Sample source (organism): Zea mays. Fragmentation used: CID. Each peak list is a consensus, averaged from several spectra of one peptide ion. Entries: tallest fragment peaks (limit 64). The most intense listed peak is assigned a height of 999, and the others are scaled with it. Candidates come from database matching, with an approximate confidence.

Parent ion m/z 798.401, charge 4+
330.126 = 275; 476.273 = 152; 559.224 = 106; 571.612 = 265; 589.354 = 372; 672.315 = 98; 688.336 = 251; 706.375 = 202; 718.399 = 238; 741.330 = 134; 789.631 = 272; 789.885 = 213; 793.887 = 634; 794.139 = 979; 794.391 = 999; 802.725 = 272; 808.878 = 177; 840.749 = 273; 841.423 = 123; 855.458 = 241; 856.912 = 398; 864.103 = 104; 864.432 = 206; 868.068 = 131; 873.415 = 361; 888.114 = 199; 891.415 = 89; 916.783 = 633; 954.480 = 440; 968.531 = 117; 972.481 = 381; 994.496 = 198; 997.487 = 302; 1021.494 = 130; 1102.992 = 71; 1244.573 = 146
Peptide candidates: {"EAEISAALHEDLAKPHMESYLHEISITR": 0.90}
Mods: none
Intensity explained: 73%
Fragment ions:
794.391 precursor-17^4+ 13C
794.139 precursor-17^4+
793.887 precursor-18^4+
916.783 y24^3+
954.480 y25^3+
856.912 b16^2+
972.481 b26^3+
589.354 y5
997.487 y26^3+
330.126 b3
802.725 y20^3+
571.612 b16^3+
855.458 y7
718.399 y6
864.432 y22^3+ 13C
476.273 y4
868.068 b23^3+
1021.494 b19-18^2+
968.531 y8
864.103 y22^3+
672.315 b7
1102.992 b20-18^2+